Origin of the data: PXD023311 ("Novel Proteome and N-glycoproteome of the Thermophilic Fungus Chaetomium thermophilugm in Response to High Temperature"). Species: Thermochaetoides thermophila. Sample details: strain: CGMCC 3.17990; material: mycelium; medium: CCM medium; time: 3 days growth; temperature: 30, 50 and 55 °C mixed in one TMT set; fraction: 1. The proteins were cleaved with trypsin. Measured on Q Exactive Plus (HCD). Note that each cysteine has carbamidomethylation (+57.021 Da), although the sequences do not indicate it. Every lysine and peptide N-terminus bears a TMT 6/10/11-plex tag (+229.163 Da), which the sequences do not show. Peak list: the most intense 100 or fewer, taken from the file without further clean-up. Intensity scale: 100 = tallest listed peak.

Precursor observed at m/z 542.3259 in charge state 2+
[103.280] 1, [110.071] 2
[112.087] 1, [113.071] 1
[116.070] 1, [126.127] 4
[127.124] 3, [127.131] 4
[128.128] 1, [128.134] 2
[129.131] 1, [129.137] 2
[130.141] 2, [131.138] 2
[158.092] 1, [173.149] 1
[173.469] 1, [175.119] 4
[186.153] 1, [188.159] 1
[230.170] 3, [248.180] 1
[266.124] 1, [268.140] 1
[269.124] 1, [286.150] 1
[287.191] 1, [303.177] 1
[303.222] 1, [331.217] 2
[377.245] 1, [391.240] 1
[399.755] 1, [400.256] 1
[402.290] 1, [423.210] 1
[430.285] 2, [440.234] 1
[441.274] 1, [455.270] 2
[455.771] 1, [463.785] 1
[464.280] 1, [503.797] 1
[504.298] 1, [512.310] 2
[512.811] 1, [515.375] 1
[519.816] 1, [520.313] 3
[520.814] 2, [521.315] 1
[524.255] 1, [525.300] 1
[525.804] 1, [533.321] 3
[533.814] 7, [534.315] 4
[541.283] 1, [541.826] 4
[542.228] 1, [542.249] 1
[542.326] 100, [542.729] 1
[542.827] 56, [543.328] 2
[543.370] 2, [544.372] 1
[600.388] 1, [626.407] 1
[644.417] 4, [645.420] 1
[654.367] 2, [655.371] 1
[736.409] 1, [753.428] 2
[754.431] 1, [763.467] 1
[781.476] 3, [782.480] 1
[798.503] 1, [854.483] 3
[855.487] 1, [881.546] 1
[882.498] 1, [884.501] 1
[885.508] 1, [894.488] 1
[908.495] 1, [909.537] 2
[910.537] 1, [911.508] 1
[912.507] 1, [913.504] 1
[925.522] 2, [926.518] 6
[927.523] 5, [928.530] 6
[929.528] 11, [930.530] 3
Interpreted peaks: 175.12 -> y1 +R, 303.18 -> y2 +Q, 440.23 -> y3 +H, 654.37 -> y5 +IT, 753.43 -> y6 +V, 331.22 -> b1 +T, 430.29 -> b2 +V, 644.42 -> b4 +IT, 781.48 -> b5 +H, 391.24 -> b5^2+, 909.54 -> b6 +Q, 455.27 -> b6^2+, 158.09 -> y1-NH3, 286.15 -> y2-NH3, 423.21 -> y3-NH3, 524.26 -> y4-NH3, 736.41 -> y6-NH3, 626.41 -> b4-H2O, 763.47 -> b5-H2O, 303.22 -> a1, 402.29 -> a2, 515.38 -> a3, 533.32 -> prec-H2O^2+, 533.81 -> prec-NH3^2+, 542.33 -> prec^2+, 266.12 -> int. HQ, 110.07 -> imm H, 112.09 -> imm R-NH3, 230.17 -> whole tag, 126.13 -> reporter ion, 127.12 -> reporter ion, 127.13 -> reporter ion, 128.13 -> reporter ion, 128.13 -> reporter ion, 129.13 -> reporter ion, 129.14 -> reporter ion, 130.14 -> reporter ion, 131.14 -> reporter ion, 455.77 -> b6^2+ 13C, 534.32 -> prec-NH3^2+ 13C, 542.83 -> prec^2+ 13C, 543.33 -> prec^2+ 13C2, 645.42 -> b4 13C, 655.37 -> y5 13C, 754.43 -> y6 13C, 782.48 -> b5 13C, 910.54 -> b6 13C
Best hit: TVITHQR - 95%
PTMs: only the fixed ones
Molecular formula: C44[13C]4H83N14[15N]O13
Error: -2.5 ppm
Cleavages seen: 5 of 6
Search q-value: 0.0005
Taxon: Chaetomium thermophilum
Measured neutral mass: 1082.637 Da
Residues whose order the peaks leave open: I3-T4